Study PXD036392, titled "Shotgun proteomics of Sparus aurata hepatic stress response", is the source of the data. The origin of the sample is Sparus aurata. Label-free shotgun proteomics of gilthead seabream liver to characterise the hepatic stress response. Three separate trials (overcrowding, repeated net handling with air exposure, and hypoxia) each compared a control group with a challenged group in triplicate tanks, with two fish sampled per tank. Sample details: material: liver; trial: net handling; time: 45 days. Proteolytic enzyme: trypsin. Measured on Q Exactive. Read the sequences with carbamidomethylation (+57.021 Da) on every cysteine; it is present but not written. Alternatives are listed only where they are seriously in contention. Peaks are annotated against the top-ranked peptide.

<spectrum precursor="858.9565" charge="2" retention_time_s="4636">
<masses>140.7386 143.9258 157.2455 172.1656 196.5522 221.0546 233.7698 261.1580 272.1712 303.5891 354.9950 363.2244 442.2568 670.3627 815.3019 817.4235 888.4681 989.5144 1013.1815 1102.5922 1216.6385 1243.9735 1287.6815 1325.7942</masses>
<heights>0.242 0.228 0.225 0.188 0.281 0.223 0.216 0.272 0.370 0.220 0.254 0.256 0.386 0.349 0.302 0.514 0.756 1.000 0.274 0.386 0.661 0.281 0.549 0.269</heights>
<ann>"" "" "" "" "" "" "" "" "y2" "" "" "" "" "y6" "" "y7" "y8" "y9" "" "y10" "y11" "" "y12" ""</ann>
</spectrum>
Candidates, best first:
  LASSAANLTAFQQAAPR | confident
Mods: none
Molecular formula: C74H121N23O24
Calculated monoisotopic mass: 1715.8955 Da
Matched intensity: 53%
Cleavages seen: 8 of 16
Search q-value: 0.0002
Organism: Sparus aurata
Precursor neutral mass: 1715.898 Da
Residues the ladder does not order: L1-A5, Q12-A15, P16-R17